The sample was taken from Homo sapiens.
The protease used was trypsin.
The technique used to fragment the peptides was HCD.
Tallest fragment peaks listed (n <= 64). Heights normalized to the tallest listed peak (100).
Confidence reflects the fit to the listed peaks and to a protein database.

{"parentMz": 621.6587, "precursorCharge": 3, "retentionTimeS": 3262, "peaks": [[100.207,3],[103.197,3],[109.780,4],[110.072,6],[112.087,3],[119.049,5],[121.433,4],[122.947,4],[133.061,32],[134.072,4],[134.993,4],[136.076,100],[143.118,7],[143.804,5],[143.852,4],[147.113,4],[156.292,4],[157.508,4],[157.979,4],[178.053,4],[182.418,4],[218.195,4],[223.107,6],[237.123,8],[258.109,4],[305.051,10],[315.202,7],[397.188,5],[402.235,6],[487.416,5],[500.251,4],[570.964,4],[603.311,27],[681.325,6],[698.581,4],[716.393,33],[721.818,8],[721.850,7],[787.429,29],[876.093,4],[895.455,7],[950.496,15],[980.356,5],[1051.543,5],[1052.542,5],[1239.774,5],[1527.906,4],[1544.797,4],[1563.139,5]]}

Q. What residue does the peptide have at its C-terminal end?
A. K (lysine).

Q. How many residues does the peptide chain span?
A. 17 residues in total.

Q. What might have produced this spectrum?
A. YSYATLITYAINSSPAK
How sure: 0.99

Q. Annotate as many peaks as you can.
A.
mz,ion
136.076,immonium Y
716.393,y7
787.429,y8
603.311,y6
950.496,y9
895.455,b8-H2O
315.202,y3
681.325,b6-H2O
223.107,a2
402.235,y4
1052.542,y10 M+1
1051.543,y10
147.113,y1

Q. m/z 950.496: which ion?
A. The ion y9 gives the peak at m/z 950.496; it corresponds to the last 9 residues (YAINSSPAK), charge 1+.